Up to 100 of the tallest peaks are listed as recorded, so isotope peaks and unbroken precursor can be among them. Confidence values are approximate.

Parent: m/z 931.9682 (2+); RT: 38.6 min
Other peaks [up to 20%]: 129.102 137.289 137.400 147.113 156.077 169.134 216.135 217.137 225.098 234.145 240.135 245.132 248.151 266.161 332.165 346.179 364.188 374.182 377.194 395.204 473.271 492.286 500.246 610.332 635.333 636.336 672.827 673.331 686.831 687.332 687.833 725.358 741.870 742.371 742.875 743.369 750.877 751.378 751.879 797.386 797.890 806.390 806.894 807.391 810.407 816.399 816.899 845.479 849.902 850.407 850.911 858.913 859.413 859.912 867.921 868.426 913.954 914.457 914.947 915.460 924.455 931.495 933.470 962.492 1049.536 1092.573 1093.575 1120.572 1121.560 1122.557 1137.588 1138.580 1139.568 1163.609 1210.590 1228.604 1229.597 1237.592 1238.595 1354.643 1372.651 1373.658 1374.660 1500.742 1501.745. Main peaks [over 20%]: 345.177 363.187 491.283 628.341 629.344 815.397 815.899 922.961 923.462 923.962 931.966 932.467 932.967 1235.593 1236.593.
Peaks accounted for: 129.102 is y1-H2O, 147.113 is y1, 217.137 is a2, 245.132 is b2, 266.161 is y2-H2O, 332.165 is b3, 395.204 is y3-H2O, 635.333 is b5, 636.336 is b5 isotope, 845.479 is b7, 849.902 is b14-H2O++, 850.407 is b14-NH3++, 850.911 is b14-NH3++ isotope, 858.913 is b14++, 859.413 is b14++ isotope, 859.912 is b14++ 2nd isotope, 922.961 is prec-H2O++, 923.462 is prec-H2O++ isotope, 923.962 is prec-H2O++ 2nd isotope, 931.966 is prec++, 932.467 is prec++ isotope, 932.967 is prec++ 2nd isotope, 933.470 is prec++ 3rd isotope, 1210.590 is y10-H2O, 1228.604 is y10, 1229.597 is y10 isotope
Possible peptides: {"LMSFRPIKM(+31.99)DAQEHK": 0.40}
Measured neutral mass: 1861.922 Da

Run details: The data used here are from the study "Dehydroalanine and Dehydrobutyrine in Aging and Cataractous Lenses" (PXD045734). Derived from Homo sapiens. Conditions of this sample: material: lens fiber cells; extract: urea-insoluble fraction; lens region: cortex. Enzyme used for proteolysis: trypsin. Instrument: Q Exactive, HCD.